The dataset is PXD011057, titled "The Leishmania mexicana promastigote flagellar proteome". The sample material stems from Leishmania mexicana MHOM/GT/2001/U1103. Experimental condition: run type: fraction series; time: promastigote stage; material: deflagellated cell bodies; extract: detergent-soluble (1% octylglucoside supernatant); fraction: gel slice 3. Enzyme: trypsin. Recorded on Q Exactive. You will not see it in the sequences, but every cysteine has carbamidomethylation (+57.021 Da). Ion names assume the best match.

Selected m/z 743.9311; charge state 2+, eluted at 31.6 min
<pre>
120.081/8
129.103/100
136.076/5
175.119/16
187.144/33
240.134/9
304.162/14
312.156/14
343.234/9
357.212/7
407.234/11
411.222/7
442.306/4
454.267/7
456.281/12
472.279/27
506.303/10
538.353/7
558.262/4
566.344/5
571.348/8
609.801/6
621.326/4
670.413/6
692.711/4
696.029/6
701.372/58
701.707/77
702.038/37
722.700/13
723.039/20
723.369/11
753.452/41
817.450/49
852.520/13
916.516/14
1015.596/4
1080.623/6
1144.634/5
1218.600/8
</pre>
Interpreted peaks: 407.234 y3, 506.303 y4, 621.326 y5, 817.450 y7, 916.516 y8, 1015.596 y9, 1144.634 y10, 343.234 b3, 472.279 b4, 571.348 b5, 670.413 b6, 1080.623 b10, 129.103 y1-H2O, 442.306 y4-CH4SO, 753.452 y7-CH4SO, 852.520 y8-CH4SO, 454.267 b4-H2O, 187.144 a2, 312.156 internal PVD, 357.212 internal KEV, 411.222 internal VPVD, 456.281 internal KEVV, 558.262 internal PVDVM(ox)
Potential peptides:
- TLKEVVPVDVM(ox)LK, probability 99%
PTMs: oxidation on M11
Molecular formula: C67H119N15O20S
Calculated mass: 1485.8477 Da
Error: -0.0 ppm
Explained intensity: 57%
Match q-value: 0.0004
Protein: NAD-specific glutamate dehydrogenase (LMXM_15_1010, E9AQA0)
Protein positions: 957-969
Protein's organism: Leishmania mexicana
Precursor neutral mass: 1485.848 Da